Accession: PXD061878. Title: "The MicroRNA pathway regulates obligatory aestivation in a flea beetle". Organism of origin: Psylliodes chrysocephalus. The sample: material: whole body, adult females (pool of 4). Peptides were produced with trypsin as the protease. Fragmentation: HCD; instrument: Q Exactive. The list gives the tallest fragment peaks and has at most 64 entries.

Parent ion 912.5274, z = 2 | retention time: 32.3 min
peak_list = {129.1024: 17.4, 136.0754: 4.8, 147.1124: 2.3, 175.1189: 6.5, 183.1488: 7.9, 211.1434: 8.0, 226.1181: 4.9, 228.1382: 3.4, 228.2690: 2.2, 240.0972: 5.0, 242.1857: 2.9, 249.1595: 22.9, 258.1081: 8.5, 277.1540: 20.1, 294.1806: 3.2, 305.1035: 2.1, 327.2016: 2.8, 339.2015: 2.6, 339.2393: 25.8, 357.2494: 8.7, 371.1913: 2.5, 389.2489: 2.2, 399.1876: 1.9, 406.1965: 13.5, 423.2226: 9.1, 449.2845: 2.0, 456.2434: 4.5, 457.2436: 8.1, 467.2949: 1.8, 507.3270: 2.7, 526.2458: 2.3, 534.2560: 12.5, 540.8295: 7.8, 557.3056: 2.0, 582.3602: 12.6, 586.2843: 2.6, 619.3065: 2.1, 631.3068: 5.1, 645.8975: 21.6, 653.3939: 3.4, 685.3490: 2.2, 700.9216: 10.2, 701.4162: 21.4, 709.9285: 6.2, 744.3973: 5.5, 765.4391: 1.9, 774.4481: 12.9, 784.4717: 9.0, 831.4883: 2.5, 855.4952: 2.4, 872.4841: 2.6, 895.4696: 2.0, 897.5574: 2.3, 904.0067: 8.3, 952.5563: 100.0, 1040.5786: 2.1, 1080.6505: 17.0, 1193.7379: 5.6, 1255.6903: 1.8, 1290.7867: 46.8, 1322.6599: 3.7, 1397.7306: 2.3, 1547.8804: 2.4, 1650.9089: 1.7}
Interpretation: YIEQPIKPAPAQVTIR - near certain
Mods: none | Elemental formula: C84H138N22O23 | Monoisotopic mass: 1823.0305 Da | Cleavages seen: 10 of 15 | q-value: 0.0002 | Source protein: non-specific serine/threonine protein kinase (PSYICH_LOCUS4557, A0A9P0CR31) | Species: Psylliodes chrysocephalus | Neutral mass: 1823.040 Da | Order taken from the database: Y1-I2, P10-V13, T14-I15
Peaks accounted for:
952.5563,y9
1290.7867,y12
339.2393,internal PIK
249.1595,a2
645.8975,y12^2+
701.4162,y13-NH3^2+
277.1540,b2
1080.6505,y10
406.1965,b3
774.4481,y14^2+
534.2560,b4
700.9216,y13-H2O^2+
784.4717,y7
258.1081,internal EQ
904.0067,parent-NH3^2+
211.1434,internal PI
183.1488,internal PI-CO
540.8295,y10^2+
175.1189,y1
709.9285,y13^2+
1193.7379,y11
744.3973,b6
631.3068,b5
240.0972,internal EQ-H2O
226.1181,internal QP
136.0754,imm Y
242.1857,internal IK
507.3270,internal PIKPA
339.2015,internal QPI
872.4841,b7
371.1913,internal IEQ
1547.8804,y14
855.4952,y8
389.2489,y3
1040.5786,b9
765.4391,y14-H2O^2+
467.2949,internal QPIK